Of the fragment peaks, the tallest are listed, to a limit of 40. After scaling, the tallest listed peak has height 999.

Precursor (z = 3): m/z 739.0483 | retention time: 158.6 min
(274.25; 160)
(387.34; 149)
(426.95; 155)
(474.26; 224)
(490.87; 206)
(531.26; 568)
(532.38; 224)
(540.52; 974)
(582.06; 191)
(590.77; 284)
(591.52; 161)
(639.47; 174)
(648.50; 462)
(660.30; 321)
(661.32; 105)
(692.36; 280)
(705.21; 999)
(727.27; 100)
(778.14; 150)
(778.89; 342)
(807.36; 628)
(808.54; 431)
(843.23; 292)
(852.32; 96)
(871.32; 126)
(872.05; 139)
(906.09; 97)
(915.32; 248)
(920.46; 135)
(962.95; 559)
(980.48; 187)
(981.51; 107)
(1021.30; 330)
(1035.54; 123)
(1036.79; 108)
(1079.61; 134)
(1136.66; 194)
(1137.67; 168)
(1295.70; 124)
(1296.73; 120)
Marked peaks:
- b10^2, 705.21
- y7, 807.36
- y5, 531.26
- b9^2, 648.50
- b11^2, 778.89
- b16^2, 1021.30
- y6, 660.30
- b12^2, 843.23
- b8^2, 590.77
- b4, 692.36
- b14^2, 915.32
- y4, 474.26
- y5 isotope, 532.38
- b6^2, 490.87
- y10, 1136.66
- b8-H2O^2, 582.06
- b6, 980.48
- b9-H2O^2, 639.47
- y10 isotope, 1137.67
- y2, 274.25
- y3, 387.34
- y8, 920.46
- b7, 1079.61
- b13^2, 871.32
- b9, 1295.70
- y9, 1035.54
- b9 isotope, 1296.73
- b6 isotope, 981.51
- y6 isotope, 661.32
- b14-H2O^2, 906.09
- b5, 852.32
Putative peptide: [TMT6plex]-FSDIC[Carbamidomethyl]QVTDIFEGSIVR
How sure: 99%
Modifications: a TMT 6/10/11-plex tag on the N-terminus and carbamidomethylation on C5
Elemental formula: C95[13C]4H156N23[15N]O31S
Calculated monoisotopic mass: 2214.1194 Da
Error: +1.7 ppm
Explained intensity: 74%
Bond coverage: 13 of 16
Protein's organism: Paratrimastix pyriformis
Observed mass: 2214.123 Da

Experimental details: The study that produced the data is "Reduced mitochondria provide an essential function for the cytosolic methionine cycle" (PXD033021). This one is from Paratrimastix pyriformis. Sample conditions: material: cells; tmt channels: differential centrifugation subcellular fractions (LOPIT). The proteins had been digested by trypsin. Mass spectrometer: Orbitrap Fusion. Fragmentation method: CID. MS2 resolution: low (0.5 m/z tolerance).